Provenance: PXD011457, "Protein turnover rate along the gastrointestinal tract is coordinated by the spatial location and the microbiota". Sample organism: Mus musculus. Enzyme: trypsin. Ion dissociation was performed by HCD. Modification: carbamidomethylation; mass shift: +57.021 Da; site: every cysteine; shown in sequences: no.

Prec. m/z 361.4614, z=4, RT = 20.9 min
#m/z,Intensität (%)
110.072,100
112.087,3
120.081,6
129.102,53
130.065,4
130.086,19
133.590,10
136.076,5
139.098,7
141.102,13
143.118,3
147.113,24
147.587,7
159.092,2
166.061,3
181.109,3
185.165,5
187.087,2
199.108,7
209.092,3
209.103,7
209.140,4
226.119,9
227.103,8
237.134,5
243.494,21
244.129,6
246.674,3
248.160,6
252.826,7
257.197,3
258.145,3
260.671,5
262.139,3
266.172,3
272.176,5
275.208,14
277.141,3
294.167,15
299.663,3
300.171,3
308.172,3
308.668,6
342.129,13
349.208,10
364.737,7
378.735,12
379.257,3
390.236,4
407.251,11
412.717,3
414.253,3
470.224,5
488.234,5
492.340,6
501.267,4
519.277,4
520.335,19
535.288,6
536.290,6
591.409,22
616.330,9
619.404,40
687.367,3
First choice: RHLLVHAPEDKK
ID confidence: secure, 99%
Mods: none | Theoretical neutral mass: 1441.8154 Da | Mass error: +0.8 ppm | From protein: ATP-citrate synthase (Acly, Q91V92) | Taxon: Mus musculus
Assignments: {"147.113": "y1+", "275.208": "y2+", "390.236": "y3+", "519.277": "y4+", "616.330": "y5+", "308.668": "y5++", "687.367": "y6+", "412.717": "y7++", "294.167": "b2+", "147.587": "b2++", "407.251": "b3+", "520.335": "b4+", "260.671": "b4++", "619.404": "b5+", "378.735": "b6++", "252.826": "b6+++", "414.253": "b7++", "129.102": "y1-H2O+", "130.086": "y1-NH3+", "257.197": "y2-H2O+", "501.267": "y4-H2O+", "299.663": "y5-H2O++", "277.141": "b2-NH3+", "266.172": "a2+", "379.257": "a3+", "492.340": "a4+", "591.409": "a5+", "181.109": "internal HA-CO", "199.108": "internal PE-CO", "209.092": "internal PE-H2O", "209.103": "internal HA", "209.140": "internal VH-CO", "227.103": "internal PE", "237.134": "internal VH", "244.129": "internal DK", "308.172": "internal VHA", "342.129": "internal PED", "470.224": "internal PEDK", "110.072": "immonium H", "112.087": "immonium R-NH3"}